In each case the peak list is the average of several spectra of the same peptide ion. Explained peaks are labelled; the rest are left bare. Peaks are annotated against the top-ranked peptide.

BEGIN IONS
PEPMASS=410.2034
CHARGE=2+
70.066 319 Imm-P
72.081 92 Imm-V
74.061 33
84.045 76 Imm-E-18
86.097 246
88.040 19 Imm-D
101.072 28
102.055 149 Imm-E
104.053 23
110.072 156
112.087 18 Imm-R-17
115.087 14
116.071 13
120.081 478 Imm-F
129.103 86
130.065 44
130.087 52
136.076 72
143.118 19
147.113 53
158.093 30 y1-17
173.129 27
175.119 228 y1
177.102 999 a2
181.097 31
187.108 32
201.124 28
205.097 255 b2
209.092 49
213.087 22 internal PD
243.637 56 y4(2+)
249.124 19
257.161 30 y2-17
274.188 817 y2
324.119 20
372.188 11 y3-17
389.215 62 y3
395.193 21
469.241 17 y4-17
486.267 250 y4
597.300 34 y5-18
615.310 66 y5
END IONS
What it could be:
- GFEPDVR, probability 0.99
Chemical formula: C36H54N10O12
Backbone bonds with an ion: 5 of 6
Order not shown by the fragments: G1-F2

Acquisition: The specimen is from Escherichia coli. Fragmentation | HCD.